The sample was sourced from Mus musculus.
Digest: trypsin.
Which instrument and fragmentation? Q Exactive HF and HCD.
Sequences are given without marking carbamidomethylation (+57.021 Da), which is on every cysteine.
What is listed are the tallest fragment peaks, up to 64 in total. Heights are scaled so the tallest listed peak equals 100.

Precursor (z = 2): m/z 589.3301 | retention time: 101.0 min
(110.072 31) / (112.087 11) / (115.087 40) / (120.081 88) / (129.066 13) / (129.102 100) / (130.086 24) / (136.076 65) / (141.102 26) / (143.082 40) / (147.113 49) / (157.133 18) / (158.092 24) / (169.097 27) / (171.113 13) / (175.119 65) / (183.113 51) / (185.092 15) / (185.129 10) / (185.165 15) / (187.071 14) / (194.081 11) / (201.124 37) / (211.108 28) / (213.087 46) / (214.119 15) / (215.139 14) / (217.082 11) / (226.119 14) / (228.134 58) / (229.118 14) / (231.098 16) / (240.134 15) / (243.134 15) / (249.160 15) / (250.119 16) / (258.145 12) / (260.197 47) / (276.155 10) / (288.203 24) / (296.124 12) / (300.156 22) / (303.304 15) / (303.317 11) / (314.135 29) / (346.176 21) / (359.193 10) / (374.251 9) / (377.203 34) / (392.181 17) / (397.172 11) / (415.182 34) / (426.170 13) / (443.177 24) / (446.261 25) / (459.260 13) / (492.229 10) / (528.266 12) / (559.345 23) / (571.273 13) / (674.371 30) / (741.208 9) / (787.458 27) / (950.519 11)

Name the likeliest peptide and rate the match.
- LNYLDIGEIK: 0.99

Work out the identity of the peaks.
y1 147.113, y2 260.197, y4 446.261, y5 559.345, y6 674.371, y7 787.458, y8 950.519, b2 228.134, y1-H2O 129.102, y1-NH3 130.086, b2-NH3 211.108, int IGE 300.156, int YLD 392.181, int DIGE 415.182, immonium Y 136.076